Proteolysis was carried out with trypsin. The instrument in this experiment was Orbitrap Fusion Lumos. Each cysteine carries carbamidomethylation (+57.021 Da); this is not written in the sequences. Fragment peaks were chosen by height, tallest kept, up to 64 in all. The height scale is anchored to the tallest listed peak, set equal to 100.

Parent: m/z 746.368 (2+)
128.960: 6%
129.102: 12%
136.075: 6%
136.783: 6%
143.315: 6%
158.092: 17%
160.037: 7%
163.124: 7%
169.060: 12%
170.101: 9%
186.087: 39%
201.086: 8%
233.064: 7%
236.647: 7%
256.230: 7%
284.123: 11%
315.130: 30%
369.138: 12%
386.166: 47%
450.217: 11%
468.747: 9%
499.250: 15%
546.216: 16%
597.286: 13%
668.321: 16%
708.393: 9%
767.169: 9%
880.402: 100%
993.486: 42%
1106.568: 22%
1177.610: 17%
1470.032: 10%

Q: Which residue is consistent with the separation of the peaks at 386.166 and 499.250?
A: Observed difference: 113.084. Matching residue: leucine or isoleucine (L/I). Residue mass: 113.084.

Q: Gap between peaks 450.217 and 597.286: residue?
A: The gap is 147.069, which matches phenylalanine (F), residue mass 147.068.

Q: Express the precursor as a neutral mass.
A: Computed: 1490.721 Da. Method: (m/z − 1.00728) × 2.

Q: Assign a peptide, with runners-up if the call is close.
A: NAEAIIPDAFDSTK
Confidence: 99%

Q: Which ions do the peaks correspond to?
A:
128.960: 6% none
129.102: 12% y1-H2O+
136.075: 6% none
136.783: 6% none
143.315: 6% none
158.092: 17% a2+
160.037: 7% none
163.124: 7% none
169.060: 12% b2-NH3+
170.101: 9% none
186.087: 39% b2+
201.086: 8% internal AE
233.064: 7% none
236.647: 7% none
256.230: 7% none
284.123: 11% internal PDA
315.130: 30% b3+
369.138: 12% b4-NH3+
386.166: 47% b4+
450.217: 11% y4+
468.747: 9% none
499.250: 15% b5+
546.216: 16% internal PDAFD
597.286: 13% y5+
668.321: 16% y6+
708.393: 9% none
767.169: 9% none
880.402: 100% y8+
993.486: 42% y9+
1106.568: 22% y10+
1177.610: 17% y11+
1470.032: 10% none

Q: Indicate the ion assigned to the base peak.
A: Assignment for m/z 880.402: y8+, i.e. the last 8 residues (PDAFDSTK), charge 1+.

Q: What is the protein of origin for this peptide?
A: Catalase-peroxidase (katG, A5FD11), residues 375 to 388.

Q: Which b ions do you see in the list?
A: b2, b3, b4 and b5.